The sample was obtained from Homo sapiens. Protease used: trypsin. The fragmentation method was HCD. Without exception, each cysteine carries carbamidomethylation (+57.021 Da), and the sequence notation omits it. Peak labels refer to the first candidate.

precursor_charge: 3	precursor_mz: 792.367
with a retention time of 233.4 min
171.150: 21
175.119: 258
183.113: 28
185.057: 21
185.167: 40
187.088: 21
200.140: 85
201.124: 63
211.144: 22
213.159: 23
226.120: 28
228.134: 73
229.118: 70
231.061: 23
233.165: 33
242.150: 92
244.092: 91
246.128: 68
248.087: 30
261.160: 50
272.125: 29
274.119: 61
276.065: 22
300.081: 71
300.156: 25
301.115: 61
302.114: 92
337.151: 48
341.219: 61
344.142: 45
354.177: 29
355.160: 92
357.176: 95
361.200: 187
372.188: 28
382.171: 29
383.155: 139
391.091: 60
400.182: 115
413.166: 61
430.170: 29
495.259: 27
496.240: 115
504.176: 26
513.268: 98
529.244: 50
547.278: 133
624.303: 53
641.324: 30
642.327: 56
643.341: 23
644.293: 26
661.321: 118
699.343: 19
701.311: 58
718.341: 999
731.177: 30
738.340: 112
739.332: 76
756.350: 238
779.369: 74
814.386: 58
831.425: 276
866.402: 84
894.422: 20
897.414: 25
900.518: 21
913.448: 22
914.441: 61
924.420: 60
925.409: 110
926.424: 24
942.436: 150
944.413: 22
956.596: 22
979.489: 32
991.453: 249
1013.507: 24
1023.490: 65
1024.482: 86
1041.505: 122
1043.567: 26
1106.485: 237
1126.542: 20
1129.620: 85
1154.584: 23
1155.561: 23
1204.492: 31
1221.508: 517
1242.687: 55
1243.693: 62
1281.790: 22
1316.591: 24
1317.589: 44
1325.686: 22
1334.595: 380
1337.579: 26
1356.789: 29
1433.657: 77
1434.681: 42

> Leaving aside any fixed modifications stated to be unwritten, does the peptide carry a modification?
No, none to report.

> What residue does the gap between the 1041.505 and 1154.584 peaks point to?
Gap of 113.079 observed, consistent with residue mass 113.084 for leucine or isoleucine (L/I).

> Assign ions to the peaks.
175.119 y1 +R; 361.200 y2 +W; 547.278 y3 +W; 661.321 y4 +N; 718.341 y5 +G; 831.425 y6 +I; 991.453 y7 +C; 1106.485 y8 +D; 1221.508 y9 +D; 1334.595 y10 +I; 1433.657 y11 +V; 244.092 b2 +QD; 301.115 b3 +G; 400.182 b4 +V; 513.268 b5 +L; 641.324 b6 +Q; 756.350 b7 +D; 942.436 b8 +W; 1041.505 b9 +V; 1154.584 b10 +I; 644.293 y4-NH3; 701.311 y5-NH3; 1204.492 y9-NH3; 1316.591 y10-H2O; 382.171 b4-H2O; 383.155 b4-NH3; 495.259 b5-H2O; 624.303 b6-NH3; 738.340 b7-H2O; 739.332 b7-NH3; 924.420 b8-H2O; 925.409 b8-NH3; 1023.490 b9-H2O; 1024.482 b9-NH3; 372.188 a4; 914.441 a8; 1013.507 a9; 185.167 int(VL-CO); 201.124 int(ID-CO); 213.159 int(VL); 229.118 int(ID); 231.061 int(DD); 242.150 int(LQ); 272.125 int(DGV); 274.119 int(DW-CO); 276.065 int(DC); 302.114 int(DW); 341.219 int(VLQ); 357.176 int(LQD); 391.091 int(DDC); 430.170 int(QDW); 504.176 int(IDDC); 529.244 int(QDWV)

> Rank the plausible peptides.
QDGVLQDWVIDDCIGNWWR - 99%

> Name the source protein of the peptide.
Cleavage and polyadenylation specificity factor subunit 5 (NUDT21, O43809), residues 132 to 150.

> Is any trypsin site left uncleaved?
No missed cleavages.